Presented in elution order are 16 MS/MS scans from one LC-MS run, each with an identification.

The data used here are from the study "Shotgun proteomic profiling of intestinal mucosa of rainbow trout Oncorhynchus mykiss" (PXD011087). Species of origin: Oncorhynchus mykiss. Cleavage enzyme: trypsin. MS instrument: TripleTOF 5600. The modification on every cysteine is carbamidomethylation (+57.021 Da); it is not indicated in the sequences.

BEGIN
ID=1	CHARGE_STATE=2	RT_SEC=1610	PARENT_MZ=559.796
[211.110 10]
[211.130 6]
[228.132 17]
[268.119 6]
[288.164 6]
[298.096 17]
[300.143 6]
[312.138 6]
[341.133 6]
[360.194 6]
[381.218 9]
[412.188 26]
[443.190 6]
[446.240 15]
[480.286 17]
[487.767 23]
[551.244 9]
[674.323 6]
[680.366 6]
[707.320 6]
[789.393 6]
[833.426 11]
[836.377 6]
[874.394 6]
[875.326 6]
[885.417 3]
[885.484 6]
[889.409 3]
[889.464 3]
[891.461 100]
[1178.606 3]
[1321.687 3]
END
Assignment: VQPNEAVYAK (0.90)
Modified residues: none | Calculated mass: 1117.5768 Da | Explained intensity: 59% | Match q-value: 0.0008
Peak annotations: y3 = 381.218, y4 = 480.286, y6 = 680.366, y8 = 891.461, y8 2+ = 446.240, b2 = 228.132, b2-NH3 = 211.110, b5-NH3 = 551.244, internal-PNEA = 412.188, internal-PNEAVY = 674.323

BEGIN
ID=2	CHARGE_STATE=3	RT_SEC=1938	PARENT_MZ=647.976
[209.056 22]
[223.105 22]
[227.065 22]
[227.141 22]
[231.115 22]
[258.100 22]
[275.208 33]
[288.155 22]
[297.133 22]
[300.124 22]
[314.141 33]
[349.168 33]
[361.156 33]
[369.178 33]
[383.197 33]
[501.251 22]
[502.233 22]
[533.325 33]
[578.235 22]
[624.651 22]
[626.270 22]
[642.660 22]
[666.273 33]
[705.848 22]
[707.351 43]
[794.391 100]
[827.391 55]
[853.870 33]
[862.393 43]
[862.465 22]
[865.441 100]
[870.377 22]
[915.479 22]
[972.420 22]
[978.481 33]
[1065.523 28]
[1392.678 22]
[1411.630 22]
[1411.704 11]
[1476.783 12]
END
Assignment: AFANQEDTSLASSTEDKK (0.90)
Modified residues: none | Calculated mass: 1940.8963 Da | Explained intensity: 29% | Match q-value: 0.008 | Taxon: Oncorhynchus mykiss
Peak annotations: y2 = 275.208, y6 = 707.351, y7 = 794.391, y8 = 865.441, y10 = 1065.523, y16 2+ = 862.393

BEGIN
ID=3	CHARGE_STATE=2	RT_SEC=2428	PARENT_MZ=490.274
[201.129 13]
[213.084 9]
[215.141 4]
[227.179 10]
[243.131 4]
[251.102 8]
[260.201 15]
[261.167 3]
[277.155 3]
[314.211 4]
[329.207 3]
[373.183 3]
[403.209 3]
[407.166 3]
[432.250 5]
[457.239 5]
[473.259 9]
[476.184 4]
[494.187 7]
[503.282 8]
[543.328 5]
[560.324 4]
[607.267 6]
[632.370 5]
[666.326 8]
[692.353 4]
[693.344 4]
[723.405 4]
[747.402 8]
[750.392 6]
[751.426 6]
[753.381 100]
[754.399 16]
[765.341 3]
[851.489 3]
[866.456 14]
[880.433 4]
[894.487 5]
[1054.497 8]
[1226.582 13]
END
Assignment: IISYAGDIK (0.99)
Modified residues: none | Calculated mass: 978.5386 Da | Explained intensity: 44% | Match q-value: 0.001
Peak annotations: y2 = 260.201, y4 = 432.250, y5 = 503.282, y7 = 753.381, y8 = 866.456, b2 = 227.179, b3 = 314.211

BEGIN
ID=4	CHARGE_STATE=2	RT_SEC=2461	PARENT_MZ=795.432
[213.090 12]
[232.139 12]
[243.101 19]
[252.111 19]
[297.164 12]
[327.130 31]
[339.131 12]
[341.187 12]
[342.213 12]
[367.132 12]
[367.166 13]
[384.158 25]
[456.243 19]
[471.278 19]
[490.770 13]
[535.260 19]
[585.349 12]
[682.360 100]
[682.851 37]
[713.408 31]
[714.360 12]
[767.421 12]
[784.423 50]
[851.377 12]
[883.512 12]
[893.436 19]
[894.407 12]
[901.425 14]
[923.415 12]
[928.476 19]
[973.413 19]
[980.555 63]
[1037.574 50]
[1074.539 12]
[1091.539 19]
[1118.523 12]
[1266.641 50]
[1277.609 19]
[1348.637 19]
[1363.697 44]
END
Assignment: LIPDNGPVAQNPAGVK (0.90)
Modified residues: none | Calculated mass: 1588.8573 Da | Explained intensity: 47% | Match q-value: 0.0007
Peak annotations: y7 = 713.408, y8 = 784.423, y9 = 883.512, y10 = 980.555, y11 = 1037.574, y13 = 1266.641, y14 = 1363.697, y14 2+ = 682.360, internal-PDN = 327.130

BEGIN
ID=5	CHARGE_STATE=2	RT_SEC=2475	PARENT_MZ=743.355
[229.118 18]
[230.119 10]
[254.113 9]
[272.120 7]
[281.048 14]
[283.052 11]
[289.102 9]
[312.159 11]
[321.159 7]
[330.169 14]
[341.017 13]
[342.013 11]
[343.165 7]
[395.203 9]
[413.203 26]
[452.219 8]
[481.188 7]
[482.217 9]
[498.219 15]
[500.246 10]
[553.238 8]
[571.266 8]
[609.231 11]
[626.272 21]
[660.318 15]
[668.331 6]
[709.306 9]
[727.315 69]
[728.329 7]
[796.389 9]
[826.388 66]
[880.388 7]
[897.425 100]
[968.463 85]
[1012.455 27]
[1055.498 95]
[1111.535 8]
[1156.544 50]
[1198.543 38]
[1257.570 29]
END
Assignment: DLTTSAAVTQCYR (0.99)
Modified residues: only the fixed ones | Calculated mass: 1484.6929 Da | Explained intensity: 70% | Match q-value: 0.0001
Peak annotations: y3 = 498.219, y4 = 626.272, y5 = 727.315, y6 = 826.388, y7 = 897.425, y8 = 968.463, y9 = 1055.498, y10 = 1156.544, b2 = 229.118, b3 = 330.169, b7 = 660.318, y2-NH3 = 321.159, y3-NH3 = 481.188, y5-H2O = 709.306, y7-NH3 = 880.388, b3-H2O = 312.159, b4-H2O = 413.203, b6-H2O = 571.266

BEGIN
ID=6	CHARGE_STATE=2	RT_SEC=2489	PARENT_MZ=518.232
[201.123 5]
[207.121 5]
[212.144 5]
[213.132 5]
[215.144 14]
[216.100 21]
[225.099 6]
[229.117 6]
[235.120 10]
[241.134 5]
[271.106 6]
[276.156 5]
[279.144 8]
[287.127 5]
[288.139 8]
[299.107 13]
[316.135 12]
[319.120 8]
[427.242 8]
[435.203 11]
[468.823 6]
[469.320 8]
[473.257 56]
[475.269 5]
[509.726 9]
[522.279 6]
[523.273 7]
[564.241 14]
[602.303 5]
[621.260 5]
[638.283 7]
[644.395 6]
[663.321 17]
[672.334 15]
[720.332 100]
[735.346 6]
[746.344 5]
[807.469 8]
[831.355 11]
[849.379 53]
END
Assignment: WEGVEMER (0.99)
Modified residues: none | Calculated mass: 1034.4491 Da | Explained intensity: 48% | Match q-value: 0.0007
Peak annotations: y3 = 435.203, y4 = 564.241, y5 = 663.321, y6 = 720.332, y7 = 849.379, b2 = 316.135, y7-H2O = 831.355, a2 = 288.139, precursor-NH3 2+ = 509.726, internal-VE-CO = 201.123, internal-VE = 229.117

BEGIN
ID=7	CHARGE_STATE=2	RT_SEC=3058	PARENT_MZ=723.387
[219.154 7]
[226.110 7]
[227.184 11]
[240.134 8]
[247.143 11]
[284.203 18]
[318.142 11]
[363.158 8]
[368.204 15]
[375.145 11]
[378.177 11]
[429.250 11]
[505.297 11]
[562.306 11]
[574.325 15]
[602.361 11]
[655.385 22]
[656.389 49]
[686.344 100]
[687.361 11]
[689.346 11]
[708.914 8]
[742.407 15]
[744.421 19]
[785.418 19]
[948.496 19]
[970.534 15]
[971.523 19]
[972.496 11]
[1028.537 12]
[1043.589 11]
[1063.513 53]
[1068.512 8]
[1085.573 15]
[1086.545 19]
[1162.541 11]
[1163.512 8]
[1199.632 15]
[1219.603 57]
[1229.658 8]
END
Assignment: LIGVDYVPAAQGDK (0.90)
Modified residues: none | Calculated mass: 1444.7562 Da | Explained intensity: 40% | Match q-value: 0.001 | Taxon: Oncorhynchus mykiss
Peak annotations: y7 = 686.344, y8 = 785.418, y9 = 948.496, y10 = 1063.513, y12 = 1219.603, b3 = 284.203, b7-H2O = 742.407, internal-PAA = 240.134

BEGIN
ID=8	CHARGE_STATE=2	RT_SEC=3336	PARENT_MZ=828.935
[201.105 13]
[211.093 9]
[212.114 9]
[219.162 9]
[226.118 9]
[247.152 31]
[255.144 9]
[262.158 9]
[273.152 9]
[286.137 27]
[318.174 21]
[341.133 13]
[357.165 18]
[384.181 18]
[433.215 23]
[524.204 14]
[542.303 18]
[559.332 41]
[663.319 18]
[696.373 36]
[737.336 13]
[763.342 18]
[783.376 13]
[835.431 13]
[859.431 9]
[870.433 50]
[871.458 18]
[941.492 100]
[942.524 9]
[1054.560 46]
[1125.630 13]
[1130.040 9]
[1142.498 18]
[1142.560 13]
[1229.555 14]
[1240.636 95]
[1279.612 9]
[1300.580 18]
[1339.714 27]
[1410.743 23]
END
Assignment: VFAVDALASSHPLSSR (0.90)
Modified residues: none | Calculated mass: 1655.8631 Da | Explained intensity: 51% | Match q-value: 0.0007
Peak annotations: y5 = 559.332, y6 = 696.373, y8 = 870.433, y9 = 941.492, y10 = 1054.560, y11 = 1125.630, y12 = 1240.636, y13 = 1339.714, y14 = 1410.743, y5-NH3 = 542.303

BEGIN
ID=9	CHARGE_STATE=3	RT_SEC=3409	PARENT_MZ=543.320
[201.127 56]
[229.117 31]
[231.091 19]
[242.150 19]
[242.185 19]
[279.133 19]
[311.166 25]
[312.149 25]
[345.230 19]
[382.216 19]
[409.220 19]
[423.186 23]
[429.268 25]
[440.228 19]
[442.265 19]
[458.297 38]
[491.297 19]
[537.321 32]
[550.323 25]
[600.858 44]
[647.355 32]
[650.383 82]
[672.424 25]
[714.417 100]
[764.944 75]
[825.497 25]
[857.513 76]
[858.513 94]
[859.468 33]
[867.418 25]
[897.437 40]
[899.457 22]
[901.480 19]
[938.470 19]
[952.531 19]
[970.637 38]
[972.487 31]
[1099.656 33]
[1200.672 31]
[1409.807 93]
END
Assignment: VTQVTEIGKDVIGLR (0.99)
Modified residues: none | Calculated mass: 1626.9305 Da | Explained intensity: 50% | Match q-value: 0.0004
Peak annotations: y3 = 345.230, y8 = 857.513, y8 2+ = 429.268, y10 = 1099.656, y10 2+ = 550.323, y11 = 1200.672, y11 2+ = 600.858, y12 2+ = 650.383, y13 2+ = 714.417, y14 2+ = 764.944, b2 = 201.127, y13-H2O = 1409.807, b3-H2O = 311.166, precursor-H2O 3+ = 537.321

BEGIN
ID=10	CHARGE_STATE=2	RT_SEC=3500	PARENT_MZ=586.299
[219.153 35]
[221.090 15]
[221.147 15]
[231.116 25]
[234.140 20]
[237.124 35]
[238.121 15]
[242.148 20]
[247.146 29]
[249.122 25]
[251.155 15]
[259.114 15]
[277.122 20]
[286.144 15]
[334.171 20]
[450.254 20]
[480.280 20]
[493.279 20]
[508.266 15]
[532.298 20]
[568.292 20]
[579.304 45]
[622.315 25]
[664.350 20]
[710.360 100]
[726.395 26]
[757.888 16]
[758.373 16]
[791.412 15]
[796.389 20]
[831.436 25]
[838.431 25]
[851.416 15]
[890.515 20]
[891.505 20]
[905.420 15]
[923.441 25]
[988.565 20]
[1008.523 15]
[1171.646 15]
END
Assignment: YGIQMPTFSK (0.90)
Modified residues: none | Calculated mass: 1170.5743 Da | Explained intensity: 24% | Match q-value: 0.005
Peak annotations: y2 = 234.140, y5 = 579.304, y6 = 710.360, y9 = 1008.523, b2 = 221.090, b3 = 334.171

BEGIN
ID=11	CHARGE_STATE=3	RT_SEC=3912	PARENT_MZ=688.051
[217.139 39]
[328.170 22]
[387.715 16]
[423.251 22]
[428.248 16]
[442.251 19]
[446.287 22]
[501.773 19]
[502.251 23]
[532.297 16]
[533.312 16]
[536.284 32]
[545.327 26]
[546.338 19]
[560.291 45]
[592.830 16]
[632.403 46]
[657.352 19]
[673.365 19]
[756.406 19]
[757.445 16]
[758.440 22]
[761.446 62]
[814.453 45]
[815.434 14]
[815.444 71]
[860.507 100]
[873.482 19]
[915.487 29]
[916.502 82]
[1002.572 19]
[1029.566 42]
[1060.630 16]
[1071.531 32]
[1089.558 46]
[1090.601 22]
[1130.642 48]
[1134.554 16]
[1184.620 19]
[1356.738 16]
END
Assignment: VVSHHITVESIVEVSSVLK (0.90)
Modified residues: none | Calculated mass: 2061.1470 Da | Explained intensity: 42% | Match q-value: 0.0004
Peak annotations: y6 = 632.403, y7 = 761.446, y8 = 860.507, y10 = 1060.630, b5 = 560.291, b6 = 673.365, b7 2+ = 387.715, b8 = 873.482, b9 2+ = 501.773, b10 = 1089.558, b7-H2O = 756.406, b8-H2O 2+ = 428.248, b10-H2O 2+ = 536.284, b11-H2O = 1184.620, b11-H2O 2+ = 592.830, a5 = 532.297

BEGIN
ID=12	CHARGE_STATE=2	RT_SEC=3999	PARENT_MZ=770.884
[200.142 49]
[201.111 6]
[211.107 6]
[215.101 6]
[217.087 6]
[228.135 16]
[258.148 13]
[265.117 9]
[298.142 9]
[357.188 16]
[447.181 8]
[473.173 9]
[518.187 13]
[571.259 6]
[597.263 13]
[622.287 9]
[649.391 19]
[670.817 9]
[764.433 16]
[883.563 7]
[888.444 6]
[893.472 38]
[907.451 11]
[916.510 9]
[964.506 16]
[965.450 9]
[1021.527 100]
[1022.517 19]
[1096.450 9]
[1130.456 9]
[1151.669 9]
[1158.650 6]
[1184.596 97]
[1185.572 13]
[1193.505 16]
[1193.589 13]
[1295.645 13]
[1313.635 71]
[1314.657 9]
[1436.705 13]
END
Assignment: NIEYGAEDFTILR (0.99)
Modified residues: none | Calculated mass: 1539.7569 Da | Explained intensity: 60% | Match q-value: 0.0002
Peak annotations: y5 = 649.391, y6 = 764.433, y7 = 893.472, y8 = 964.506, y9 = 1021.527, y10 = 1184.596, y11 = 1313.635, b2 = 228.135, y11-H2O = 1295.645, b2-NH3 = 211.107, a2 = 200.142

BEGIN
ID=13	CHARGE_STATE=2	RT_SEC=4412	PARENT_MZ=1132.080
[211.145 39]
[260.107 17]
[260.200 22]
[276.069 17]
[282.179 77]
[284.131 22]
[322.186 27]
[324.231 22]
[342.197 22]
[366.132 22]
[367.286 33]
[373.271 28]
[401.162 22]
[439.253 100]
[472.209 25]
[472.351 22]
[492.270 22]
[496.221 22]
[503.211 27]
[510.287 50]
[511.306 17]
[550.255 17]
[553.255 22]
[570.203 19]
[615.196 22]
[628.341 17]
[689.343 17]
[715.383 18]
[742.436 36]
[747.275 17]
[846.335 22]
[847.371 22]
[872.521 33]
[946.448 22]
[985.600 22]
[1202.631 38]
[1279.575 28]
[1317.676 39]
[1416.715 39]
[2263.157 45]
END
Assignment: APLLDYSSVDCGLGDEVVLLK (0.90)
Modified residues: only the fixed ones | Calculated mass: 2262.1454 Da | Explained intensity: 38% | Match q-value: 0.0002
Peak annotations: y2 = 260.200, y4 = 472.351, y8 = 872.521, y9 = 985.600, y11 = 1202.631, y12 = 1317.676, y13 = 1416.715, b3 = 282.179, b5 = 510.287, precursor = 2263.157, internal-PLL = 324.231, internal-DYS = 366.132

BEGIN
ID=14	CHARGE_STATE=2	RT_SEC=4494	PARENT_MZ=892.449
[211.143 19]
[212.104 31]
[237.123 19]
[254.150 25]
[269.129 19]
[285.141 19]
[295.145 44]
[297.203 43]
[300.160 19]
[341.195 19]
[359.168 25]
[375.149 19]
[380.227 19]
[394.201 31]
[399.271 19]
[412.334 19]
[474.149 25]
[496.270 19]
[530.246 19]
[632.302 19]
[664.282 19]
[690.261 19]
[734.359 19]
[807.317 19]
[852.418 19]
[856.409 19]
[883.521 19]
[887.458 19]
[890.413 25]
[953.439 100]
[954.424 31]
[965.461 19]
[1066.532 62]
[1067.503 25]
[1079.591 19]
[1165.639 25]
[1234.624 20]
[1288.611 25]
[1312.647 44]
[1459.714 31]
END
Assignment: GPGIFFVLPCTDSFVK (0.90)
Modified residues: only the fixed ones | Calculated mass: 1782.9015 Da | Explained intensity: 26% | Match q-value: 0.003 | Taxon: Oncorhynchus mykiss
Peak annotations: y8 = 953.439, y9 = 1066.532, y11 = 1312.647, y12 = 1459.714, b3 = 212.104

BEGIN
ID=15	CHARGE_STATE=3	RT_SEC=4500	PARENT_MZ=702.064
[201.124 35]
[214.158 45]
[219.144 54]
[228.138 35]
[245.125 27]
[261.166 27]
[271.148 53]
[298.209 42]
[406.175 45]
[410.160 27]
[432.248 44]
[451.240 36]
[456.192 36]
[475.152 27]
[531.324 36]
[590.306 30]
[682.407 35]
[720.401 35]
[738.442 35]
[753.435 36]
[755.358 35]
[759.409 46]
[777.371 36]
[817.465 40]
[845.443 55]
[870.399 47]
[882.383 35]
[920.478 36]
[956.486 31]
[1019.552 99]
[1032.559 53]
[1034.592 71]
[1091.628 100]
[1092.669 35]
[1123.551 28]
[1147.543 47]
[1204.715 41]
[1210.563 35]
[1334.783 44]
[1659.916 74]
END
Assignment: VVVFPSAAELGPALAHLVASR (0.90)
Modified residues: none | Calculated mass: 2103.1841 Da | Explained intensity: 27% | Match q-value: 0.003
Peak annotations: y4 = 432.248, y6 = 682.407, y7 = 753.435, y10 = 1034.592, y11 = 1091.628, y12 = 1204.715, y17 = 1659.916, b3 = 298.209, y2-NH3 = 245.125

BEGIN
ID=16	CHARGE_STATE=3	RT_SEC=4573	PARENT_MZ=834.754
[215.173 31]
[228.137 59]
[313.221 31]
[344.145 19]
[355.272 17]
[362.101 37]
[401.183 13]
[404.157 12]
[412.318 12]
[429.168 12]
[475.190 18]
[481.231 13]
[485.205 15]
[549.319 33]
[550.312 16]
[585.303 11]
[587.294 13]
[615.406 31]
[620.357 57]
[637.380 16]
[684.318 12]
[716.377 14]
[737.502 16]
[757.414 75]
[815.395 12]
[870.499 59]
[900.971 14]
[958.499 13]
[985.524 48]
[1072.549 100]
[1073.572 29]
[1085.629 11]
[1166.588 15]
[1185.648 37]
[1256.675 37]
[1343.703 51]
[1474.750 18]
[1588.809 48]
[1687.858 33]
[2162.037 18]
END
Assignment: AVGLMDDLVGGMSALSDLHAFNLR (0.99)
Modified residues: none | Calculated mass: 2501.2407 Da | Explained intensity: 72% | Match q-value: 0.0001
Peak annotations: y4 = 549.319, y5 = 620.357, y6 = 757.414, y7 = 870.499, y8 = 985.524, y9 = 1072.549, y10 = 1185.648, y11 = 1256.675, y12 = 1343.703, y13 = 1474.750, y15 = 1588.809, y16 = 1687.858, y17 2+ = 900.971, y18 2+ = 958.499, y20 = 2162.037, y22 2+ = 1166.588, b3 = 228.137, b6 = 587.294, b8 = 815.395, internal-DDL = 344.145, internal-MDD = 362.101, internal-LMDD = 475.190